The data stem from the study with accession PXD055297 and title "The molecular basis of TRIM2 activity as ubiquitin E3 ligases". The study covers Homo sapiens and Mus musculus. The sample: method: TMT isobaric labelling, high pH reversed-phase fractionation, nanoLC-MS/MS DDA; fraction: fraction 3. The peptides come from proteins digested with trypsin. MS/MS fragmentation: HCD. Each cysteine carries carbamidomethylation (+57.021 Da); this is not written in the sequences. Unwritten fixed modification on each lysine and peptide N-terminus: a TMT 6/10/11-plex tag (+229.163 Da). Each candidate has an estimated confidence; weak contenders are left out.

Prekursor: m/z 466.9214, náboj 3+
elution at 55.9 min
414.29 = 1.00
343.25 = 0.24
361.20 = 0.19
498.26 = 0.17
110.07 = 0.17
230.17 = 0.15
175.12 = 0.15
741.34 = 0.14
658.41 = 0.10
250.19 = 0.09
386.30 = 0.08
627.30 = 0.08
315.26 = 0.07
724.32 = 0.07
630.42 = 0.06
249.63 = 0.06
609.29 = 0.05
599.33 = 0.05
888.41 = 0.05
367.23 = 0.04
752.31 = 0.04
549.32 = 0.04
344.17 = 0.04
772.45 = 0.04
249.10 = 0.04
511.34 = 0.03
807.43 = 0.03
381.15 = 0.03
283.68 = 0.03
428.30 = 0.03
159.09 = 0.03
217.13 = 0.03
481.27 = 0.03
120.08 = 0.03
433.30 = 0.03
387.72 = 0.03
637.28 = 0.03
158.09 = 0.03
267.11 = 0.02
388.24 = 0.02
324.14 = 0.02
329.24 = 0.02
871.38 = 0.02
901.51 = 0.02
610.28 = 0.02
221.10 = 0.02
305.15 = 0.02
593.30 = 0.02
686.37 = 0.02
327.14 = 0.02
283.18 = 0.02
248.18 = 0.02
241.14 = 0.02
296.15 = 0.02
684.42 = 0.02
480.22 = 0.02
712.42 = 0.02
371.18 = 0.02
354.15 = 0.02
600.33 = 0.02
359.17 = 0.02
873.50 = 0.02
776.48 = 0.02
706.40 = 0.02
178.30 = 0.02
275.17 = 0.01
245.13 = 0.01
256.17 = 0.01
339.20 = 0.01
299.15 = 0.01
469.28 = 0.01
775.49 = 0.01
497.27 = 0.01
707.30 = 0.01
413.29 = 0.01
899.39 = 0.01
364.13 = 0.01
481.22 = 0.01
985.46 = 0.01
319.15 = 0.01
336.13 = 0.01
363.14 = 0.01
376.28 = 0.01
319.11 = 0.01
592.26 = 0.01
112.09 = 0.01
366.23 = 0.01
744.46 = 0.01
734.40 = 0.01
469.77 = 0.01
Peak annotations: 175.12 (y1+ +R), 361.20 (y2+ +W), 498.26 (y3+ +H), 249.63 (y3++), 627.30 (y4+ +E), 741.34 (y5+ +N), 371.18 (y5++), 888.41 (y6+ +F), 985.46 (y7+ +P), 343.25 (b1+ +L), 414.29 (b2+ +A), 511.34 (b3+ +P), 658.41 (b4+ +F), 772.45 (b5+ +N), 158.09 (y1-NH3+), 344.17 (y2-NH3+), 609.29 (y4-H2O+), 305.15 (y4-H2O++), 724.32 (y5-NH3+), 871.38 (y6-NH3+), 315.26 (a1+), 386.30 (a2+), 630.42 (a4+), 744.46 (a5+), 217.13 (int PF-CO), 245.13 (int PF), 249.10 (int EH-H2O), 267.11 (int EH), 296.15 (int HW-CO), 324.14 (int HW), 359.17 (int PFN), 363.14 (int NEH-H2O), 381.15 (int NEH), 110.07 (imm. H), 112.09 (imm. R-NH3), 120.08 (imm. F), 159.09 (imm. W), 230.17 (intact tag)
Match: LAPFNEHWR, 99%
PTMs: only the fixed ones
Elemental formula: C63[13C]4H96N17[15N]O15
Bond coverage: 8 of 8
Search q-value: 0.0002
Precursor neutral mass: 1397.742 Da